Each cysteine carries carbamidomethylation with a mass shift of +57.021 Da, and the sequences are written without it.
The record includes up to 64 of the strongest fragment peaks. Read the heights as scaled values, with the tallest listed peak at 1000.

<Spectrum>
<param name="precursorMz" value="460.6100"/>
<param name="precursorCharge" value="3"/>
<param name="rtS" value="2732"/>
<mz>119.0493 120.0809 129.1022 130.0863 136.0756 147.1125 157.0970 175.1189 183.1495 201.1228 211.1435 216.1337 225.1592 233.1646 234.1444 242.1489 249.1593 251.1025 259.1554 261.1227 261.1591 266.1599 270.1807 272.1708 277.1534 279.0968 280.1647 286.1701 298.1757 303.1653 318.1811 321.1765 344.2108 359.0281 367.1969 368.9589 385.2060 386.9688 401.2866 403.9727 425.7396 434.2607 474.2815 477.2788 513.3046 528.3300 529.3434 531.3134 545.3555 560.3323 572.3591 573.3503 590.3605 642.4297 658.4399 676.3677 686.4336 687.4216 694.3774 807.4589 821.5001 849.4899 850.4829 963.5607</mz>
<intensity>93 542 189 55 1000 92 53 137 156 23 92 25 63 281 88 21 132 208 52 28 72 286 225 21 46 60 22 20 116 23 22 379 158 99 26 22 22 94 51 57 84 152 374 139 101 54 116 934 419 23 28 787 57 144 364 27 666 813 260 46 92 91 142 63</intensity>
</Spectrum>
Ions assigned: 136.0756 Imm-Y, 531.3134 y5, 573.3503 b5, 686.4336 b6, 120.0809 Imm-F, 545.3555 a5, 321.1765 y3, 474.2815 b4, 658.4399 a6, 266.1599 y5^2, 233.1646 internal-FL-CO, 694.3774 y6, 270.1807 internal-LGV, 129.1022 y1-H2O, 183.1495 internal-PL-CO, 434.2607 y4, 249.1593 internal-LY-CO, 298.1757 internal-PLS, 513.3046 y5-H2O, 211.1435 internal-PL, 821.5001 a7, 147.1125 y1, 849.4899 b7, 234.1444 y2, 261.1591 internal-FL, 130.0863 y1-NH3, 157.0970 internal-GV, 277.1534 internal-LY, 807.4589 y7, 261.1227 internal-YP, 676.3677 y6-H2O, 216.1337 y2-H2O, 303.1653 y3-H2O, 201.1228 internal-LS, 385.2060 internal-PLSS, 280.1647 internal-PLS-H2O, 318.1811 internal-FLG
Peptide: RFLGVLYPLSSK, probability 0.90
Modified residues: none
Elemental formula: C66H106N16O16
Calculated mass: 1378.7973 Da
Intensity explained: 74%
Bonds covered: 8 of 11
Protein match: S-geranylgeranyl-glutathione receptor P2RY8 (P2RY8, Q86VZ1)
Species: Homo sapiens
Measured neutral mass: 1378.808 Da

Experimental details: Species of origin: Homo sapiens. Fragmentation = HCD.